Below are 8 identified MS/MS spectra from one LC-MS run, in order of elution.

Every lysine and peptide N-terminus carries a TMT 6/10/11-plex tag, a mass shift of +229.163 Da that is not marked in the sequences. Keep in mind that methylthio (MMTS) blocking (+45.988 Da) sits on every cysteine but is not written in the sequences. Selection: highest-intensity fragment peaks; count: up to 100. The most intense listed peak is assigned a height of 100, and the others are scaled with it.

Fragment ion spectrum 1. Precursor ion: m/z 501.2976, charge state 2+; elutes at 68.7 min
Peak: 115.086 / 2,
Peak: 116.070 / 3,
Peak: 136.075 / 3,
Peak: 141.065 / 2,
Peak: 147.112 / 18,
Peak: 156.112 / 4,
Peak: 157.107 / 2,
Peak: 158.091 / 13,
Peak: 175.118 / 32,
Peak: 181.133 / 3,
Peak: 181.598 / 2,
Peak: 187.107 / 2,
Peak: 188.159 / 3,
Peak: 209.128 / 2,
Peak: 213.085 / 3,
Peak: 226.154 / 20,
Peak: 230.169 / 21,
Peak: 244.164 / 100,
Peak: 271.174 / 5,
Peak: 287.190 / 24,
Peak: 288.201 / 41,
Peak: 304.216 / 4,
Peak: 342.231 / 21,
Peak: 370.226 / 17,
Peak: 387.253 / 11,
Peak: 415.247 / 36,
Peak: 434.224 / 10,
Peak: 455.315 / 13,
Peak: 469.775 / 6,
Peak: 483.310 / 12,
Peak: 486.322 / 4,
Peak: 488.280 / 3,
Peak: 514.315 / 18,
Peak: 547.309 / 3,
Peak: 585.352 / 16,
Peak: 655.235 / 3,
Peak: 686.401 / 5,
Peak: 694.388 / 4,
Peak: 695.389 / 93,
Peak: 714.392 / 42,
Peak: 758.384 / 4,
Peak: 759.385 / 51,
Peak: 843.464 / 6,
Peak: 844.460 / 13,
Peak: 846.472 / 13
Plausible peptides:
  GQVAELR | 0.99
Mass error: -6.2 ppm
Ions assigned: b5 at 714.392 | y2 at 288.201 | b2 at 415.247 | y1 at 175.118 | b1 at 287.190 | cleaved tag at 230.169 | b3 at 514.315 | b4 at 585.352 | y1-NH3 at 158.091 | a2 at 387.253 | a5 at 686.401 | y2-NH3 at 271.174 | a3 at 486.322 | y4 at 488.280 | y1-H2O at 157.107

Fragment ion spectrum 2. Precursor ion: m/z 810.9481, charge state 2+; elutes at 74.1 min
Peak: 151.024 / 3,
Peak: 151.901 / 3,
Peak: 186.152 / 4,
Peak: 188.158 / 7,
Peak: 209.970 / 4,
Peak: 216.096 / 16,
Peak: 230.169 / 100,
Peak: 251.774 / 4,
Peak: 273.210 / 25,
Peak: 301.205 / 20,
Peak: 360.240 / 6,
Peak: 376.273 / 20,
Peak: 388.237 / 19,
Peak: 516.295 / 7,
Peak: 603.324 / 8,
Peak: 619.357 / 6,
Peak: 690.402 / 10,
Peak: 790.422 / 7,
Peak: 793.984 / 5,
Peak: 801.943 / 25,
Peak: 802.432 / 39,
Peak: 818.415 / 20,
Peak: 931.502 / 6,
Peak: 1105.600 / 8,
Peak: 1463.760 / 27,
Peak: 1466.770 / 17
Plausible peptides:
  ASQSSQLANEK | 0.99
Mass error: -4.2 ppm
Ions assigned: cleaved tag at 230.169 | parent-NH3²⁺ at 802.432 | parent-H2O²⁺ at 801.943 | a1 at 273.210 | b6 at 818.415 | b1 at 301.205 | y1 at 376.273 | b2 at 388.237 | internal-SQ at 216.096 | b4 at 603.324 | y8 at 1105.600 | a6 at 790.422 | b3 at 516.295 | b7 at 931.502 | y3 at 619.357 | a2 at 360.240

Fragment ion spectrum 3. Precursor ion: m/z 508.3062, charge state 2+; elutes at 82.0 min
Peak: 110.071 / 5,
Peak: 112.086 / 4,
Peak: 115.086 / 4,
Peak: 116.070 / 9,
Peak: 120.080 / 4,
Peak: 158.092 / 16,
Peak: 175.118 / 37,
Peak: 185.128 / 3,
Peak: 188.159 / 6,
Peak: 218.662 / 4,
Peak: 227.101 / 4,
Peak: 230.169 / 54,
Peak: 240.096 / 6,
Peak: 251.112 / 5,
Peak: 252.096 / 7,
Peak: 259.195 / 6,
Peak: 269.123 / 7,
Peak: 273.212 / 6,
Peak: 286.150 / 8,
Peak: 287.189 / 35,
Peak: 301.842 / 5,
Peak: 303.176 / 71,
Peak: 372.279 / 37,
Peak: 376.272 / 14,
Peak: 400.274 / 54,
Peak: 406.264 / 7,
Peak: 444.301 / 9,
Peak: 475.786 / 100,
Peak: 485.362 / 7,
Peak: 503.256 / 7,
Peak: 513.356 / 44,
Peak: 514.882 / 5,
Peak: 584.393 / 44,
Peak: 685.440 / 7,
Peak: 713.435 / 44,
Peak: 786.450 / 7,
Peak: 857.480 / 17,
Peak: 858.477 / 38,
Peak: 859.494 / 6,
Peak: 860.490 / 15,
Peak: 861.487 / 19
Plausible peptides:
  GLLAEQR | 0.95
Mass error: -4.6 ppm
Ions assigned: y2 at 303.176 | b2 at 400.274 | cleaved tag at 230.169 | b4 at 584.393 | b3 at 513.356 | b5 at 713.435 | a2 at 372.279 | y1 at 175.118 | b1 at 287.189 | y1-NH3 at 158.092 | y2-NH3 at 286.150 | a5 at 685.440 | a3 at 485.362 | y4 at 503.256 | a1 at 259.195 | Imm-R-NH3 at 112.086 | internal-LA at 185.128

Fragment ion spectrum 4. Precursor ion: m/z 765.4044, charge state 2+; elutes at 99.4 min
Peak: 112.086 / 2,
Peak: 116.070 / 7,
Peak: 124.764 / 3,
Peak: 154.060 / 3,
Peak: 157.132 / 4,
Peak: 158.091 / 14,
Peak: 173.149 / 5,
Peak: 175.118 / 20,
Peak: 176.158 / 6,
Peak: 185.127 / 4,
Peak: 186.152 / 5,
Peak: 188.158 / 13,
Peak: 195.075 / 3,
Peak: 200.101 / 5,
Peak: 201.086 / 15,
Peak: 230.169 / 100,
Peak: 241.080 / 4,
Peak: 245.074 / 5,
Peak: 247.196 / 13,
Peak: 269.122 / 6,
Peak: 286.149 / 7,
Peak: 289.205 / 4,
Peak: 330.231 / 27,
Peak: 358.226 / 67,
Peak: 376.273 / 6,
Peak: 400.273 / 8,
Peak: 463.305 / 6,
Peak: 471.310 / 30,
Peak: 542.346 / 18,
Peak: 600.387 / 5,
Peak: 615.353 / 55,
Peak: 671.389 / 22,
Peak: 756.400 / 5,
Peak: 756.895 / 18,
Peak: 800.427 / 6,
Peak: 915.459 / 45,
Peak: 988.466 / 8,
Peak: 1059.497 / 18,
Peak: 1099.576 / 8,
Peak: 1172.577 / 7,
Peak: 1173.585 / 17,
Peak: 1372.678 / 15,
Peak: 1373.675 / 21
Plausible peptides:
  QLAEEDLAQQR | 0.99
Mass error: -6.9 ppm
Ions assigned: cleaved tag at 230.169 | b1 at 358.226 | y5 at 615.353 | b6 at 915.459 | b2 at 471.310 | a1 at 330.231 | b4 at 671.389 | y1 at 175.118 | parent-NH3²⁺ at 756.895 | b3 at 542.346 | y9 at 1059.497 | internal-AE at 201.086 | y1-NH3 at 158.091 | b8 at 1099.576 | y8 at 988.466 | y2-NH3 at 286.149 | y10 at 1172.577 | b5 at 800.427 | parent-H2O²⁺ at 756.400 | internal-AQ at 200.101 | internal-ED at 245.074 | internal-LA at 185.127 | internal-LA-CO at 157.132 | Imm-R-NH3 at 112.086

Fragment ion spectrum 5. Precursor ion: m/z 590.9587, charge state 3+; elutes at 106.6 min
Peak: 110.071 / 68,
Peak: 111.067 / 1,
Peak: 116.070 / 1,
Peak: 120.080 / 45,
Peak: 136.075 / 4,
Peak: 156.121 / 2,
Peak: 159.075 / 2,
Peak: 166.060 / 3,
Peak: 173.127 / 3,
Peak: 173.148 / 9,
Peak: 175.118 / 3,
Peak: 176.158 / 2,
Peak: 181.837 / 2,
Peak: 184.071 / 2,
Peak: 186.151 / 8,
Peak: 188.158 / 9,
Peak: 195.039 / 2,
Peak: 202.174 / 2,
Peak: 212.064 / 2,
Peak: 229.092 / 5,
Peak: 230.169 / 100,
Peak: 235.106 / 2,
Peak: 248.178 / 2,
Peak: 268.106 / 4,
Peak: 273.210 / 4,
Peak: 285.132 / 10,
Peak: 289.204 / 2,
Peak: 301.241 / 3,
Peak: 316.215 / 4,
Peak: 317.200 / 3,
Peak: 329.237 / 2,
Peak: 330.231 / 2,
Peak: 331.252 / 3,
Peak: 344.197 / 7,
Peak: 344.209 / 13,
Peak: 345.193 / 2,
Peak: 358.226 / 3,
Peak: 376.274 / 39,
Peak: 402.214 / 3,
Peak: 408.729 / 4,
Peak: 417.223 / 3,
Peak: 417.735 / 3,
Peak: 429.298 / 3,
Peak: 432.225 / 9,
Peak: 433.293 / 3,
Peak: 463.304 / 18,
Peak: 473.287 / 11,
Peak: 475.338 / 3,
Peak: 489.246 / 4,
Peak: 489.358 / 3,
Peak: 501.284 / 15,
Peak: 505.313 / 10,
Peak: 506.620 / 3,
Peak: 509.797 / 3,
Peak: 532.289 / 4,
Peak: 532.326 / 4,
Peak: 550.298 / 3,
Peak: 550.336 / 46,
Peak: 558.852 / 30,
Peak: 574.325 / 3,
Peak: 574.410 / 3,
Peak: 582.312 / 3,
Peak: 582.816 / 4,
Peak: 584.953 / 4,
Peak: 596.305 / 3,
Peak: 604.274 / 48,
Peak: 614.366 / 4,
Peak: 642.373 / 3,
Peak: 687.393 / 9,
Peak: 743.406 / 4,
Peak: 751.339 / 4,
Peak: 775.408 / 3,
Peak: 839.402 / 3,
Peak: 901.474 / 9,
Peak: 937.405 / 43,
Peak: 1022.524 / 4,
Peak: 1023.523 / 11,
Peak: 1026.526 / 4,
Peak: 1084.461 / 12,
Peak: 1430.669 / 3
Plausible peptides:
  SDGDFADFHSSK | 0.99
Mass error: -4.7 ppm
Ions assigned: cleaved tag at 230.169 | Imm-H at 110.071 | b4 at 604.274 | y3 at 550.336 | Imm-F at 120.080 | b7 at 937.405 | y1 at 376.274 | y2 at 463.304 | b8 at 1084.461 | internal-FH at 285.132 | y4 at 687.393 | b2 at 432.225 | y4²⁺ at 344.197 | b5 at 751.339 | y5-H2O²⁺ at 408.729 | b3 at 489.246 | y3-H2O at 532.326 | parent-H2O³⁺ at 584.953 | b1 at 317.200 | y5²⁺ at 417.735 | a1 at 289.204

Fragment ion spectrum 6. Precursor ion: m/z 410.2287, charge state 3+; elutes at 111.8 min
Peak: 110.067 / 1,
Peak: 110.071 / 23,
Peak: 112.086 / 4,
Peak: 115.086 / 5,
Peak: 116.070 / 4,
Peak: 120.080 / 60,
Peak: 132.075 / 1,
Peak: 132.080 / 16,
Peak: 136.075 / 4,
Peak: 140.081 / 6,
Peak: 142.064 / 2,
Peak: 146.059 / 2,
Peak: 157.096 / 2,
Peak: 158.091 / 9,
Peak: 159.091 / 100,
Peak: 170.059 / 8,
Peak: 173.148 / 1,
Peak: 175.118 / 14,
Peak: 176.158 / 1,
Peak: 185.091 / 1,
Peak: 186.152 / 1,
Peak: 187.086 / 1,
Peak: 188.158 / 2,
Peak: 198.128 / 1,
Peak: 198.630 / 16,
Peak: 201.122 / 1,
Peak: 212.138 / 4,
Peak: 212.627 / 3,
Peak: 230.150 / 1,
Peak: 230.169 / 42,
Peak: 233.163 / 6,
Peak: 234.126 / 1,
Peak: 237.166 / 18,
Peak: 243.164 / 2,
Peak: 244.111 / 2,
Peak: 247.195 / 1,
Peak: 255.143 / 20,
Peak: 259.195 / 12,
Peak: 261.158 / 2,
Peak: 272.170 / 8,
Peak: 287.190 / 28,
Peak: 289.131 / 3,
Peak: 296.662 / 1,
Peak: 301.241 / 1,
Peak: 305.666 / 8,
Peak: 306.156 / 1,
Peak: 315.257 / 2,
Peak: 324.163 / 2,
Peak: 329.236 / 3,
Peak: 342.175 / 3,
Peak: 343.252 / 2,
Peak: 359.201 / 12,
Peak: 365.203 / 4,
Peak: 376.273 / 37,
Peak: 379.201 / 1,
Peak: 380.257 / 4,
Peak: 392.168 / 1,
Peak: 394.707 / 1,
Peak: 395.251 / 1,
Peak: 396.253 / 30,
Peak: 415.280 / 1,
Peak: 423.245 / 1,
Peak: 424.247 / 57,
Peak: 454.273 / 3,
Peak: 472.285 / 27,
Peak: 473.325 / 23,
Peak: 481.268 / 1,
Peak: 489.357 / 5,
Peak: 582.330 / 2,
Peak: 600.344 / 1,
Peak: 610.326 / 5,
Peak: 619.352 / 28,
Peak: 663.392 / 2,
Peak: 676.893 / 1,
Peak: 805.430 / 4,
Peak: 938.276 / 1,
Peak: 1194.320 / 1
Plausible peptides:
  GHWFLSPR | 0.99
Mass error: -5.9 ppm
Ions assigned: Imm-W at 159.091 | Imm-F at 120.080 | b2 at 424.247 | cleaved tag at 230.169 | a2 at 396.253 | y5 at 619.352 | b1 at 287.190 | y4 at 472.285 | Imm-H at 110.071 | y2-NH3 at 255.143 | y1 at 175.118 | y3 at 359.201 | a1 at 259.195 | y1-NH3 at 158.091 | b3²⁺ at 305.666 | y2 at 272.170 | internal-FL-CO at 233.163 | b3 at 610.326 | y6 at 805.430 | Imm-R-NH3 at 112.086 | b2²⁺ at 212.627 | y3-NH3 at 342.175 | y4-H2O at 454.273 | a3 at 582.330 | internal-SP-CO at 157.096 | internal-FL at 261.158 | b4²⁺ at 379.201 | internal-SP at 185.091 | y6-NH3²⁺ at 394.707 | b3-H2O²⁺ at 296.662 | internal-LS at 201.122

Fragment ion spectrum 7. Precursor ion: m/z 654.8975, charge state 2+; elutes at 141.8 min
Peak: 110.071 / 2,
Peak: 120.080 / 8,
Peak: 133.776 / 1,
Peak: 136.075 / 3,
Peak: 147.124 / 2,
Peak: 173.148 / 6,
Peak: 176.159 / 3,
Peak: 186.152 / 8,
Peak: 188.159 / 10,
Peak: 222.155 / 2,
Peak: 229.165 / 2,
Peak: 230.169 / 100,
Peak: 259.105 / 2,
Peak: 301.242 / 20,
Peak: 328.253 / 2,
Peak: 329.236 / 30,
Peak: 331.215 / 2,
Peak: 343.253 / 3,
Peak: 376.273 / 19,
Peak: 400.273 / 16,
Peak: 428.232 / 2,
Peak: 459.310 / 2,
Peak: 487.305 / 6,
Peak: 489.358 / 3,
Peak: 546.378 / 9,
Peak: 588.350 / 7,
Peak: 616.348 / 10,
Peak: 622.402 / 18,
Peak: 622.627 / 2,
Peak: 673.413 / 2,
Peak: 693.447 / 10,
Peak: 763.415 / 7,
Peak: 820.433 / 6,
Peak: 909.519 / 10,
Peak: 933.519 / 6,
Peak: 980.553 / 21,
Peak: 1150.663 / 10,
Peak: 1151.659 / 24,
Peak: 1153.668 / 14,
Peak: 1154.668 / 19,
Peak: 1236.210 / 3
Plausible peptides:
  VASEFGLK | 0.99
Mass error: -3.8 ppm
Ions assigned: cleaved tag at 230.169 | b1 at 329.236 | y7 at 980.553 | a1 at 301.242 | y1 at 376.273 | b2 at 400.273 | y6 at 909.519 | b4 at 616.348 | y4 at 693.447 | y3 at 546.378 | Imm-F at 120.080 | b5 at 763.415 | a4 at 588.350 | b3 at 487.305 | b7 at 933.519 | b6 at 820.433 | y2 at 489.358 | a3 at 459.310

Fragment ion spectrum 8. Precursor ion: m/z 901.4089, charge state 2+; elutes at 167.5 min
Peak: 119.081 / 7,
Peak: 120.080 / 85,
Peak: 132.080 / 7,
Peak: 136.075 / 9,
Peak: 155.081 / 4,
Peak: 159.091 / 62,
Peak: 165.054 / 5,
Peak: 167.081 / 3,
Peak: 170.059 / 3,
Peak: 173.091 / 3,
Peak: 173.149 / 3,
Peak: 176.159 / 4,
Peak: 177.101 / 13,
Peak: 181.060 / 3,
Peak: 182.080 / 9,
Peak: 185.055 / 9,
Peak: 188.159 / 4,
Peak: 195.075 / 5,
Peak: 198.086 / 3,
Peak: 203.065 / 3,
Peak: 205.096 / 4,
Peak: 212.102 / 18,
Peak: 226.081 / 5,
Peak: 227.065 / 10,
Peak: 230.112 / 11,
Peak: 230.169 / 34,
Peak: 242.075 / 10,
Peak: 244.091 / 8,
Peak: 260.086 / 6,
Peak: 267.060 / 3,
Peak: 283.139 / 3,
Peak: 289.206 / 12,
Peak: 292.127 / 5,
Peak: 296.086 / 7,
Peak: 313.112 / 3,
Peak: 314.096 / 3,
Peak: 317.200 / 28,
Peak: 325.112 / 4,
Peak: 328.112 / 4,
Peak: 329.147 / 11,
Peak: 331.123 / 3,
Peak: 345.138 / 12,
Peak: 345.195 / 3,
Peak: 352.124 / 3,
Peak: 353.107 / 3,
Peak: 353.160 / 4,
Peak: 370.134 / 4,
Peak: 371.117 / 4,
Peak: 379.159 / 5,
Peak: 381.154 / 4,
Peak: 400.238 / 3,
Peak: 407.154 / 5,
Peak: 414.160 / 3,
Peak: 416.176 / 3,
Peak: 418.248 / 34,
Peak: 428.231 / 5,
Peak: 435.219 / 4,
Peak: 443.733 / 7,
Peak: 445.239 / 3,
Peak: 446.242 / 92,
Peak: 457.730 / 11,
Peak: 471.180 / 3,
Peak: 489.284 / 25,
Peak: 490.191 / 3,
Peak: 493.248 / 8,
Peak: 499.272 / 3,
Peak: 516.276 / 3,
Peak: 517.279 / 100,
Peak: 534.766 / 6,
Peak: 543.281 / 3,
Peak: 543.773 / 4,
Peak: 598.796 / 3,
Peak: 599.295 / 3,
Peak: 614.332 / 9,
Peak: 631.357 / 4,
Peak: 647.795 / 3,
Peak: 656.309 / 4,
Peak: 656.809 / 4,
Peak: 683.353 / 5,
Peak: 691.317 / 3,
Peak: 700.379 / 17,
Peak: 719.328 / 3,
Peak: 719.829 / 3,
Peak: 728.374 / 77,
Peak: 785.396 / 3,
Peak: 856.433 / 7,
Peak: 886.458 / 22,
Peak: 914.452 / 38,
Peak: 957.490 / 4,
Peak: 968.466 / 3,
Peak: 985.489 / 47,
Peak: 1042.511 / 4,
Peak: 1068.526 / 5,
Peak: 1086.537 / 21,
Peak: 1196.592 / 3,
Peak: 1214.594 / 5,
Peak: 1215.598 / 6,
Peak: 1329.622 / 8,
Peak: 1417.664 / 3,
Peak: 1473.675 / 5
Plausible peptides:
  SEAPNWATQDSGFY | 0.99
Mass error: -7.0 ppm
Ions assigned: b3 at 517.279 | b2 at 446.242 | Imm-F at 120.080 | b5 at 728.374 | Imm-W at 159.091 | b7 at 985.489 | b6 at 914.452 | a2 at 418.248 | cleaved tag at 230.169 | b1 at 317.200 | a3 at 489.284 | a6 at 886.458 | b8 at 1086.537 | internal-PN at 212.102 | a5 at 700.379 | internal-GF-CO at 177.101 | a1 at 289.206 | internal-TQD at 345.138 | internal-TQ at 230.112 | y2 at 329.147 | internal-DSG-H2O at 242.075 | internal-DS-H2O at 185.055 | Imm-Y at 136.075 | y1 at 182.080 | b4 at 614.332 | internal-QD at 244.091 | b10 at 1329.622 | b9 M+1 at 1215.598 | internal-DSG at 260.086 | b9 at 1214.594 | b8-H2O at 1068.526 | b12 at 1473.675 | internal-DSGF at 407.154 | b2-H2O at 428.231 | internal-SGF at 292.127 | internal-GF at 205.096 | a7 at 957.490 | internal-AT-H2O at 155.081 | b7-NH3 at 968.466 | internal-APN at 283.139 | internal-AT at 173.091 | b3-H2O at 499.272 | internal-QDS-H2O at 313.112 | internal-QDS at 331.123 | internal-ATQD at 416.176 | internal-DS at 203.065 | b9-H2O at 1196.592

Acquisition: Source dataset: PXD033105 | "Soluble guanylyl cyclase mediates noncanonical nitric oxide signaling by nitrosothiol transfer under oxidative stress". Species listed for the study: Mus musculus and Rattus norvegicus. The protein sample was treated with trypsin for digestion. Spectra were acquired on Q Exactive HF.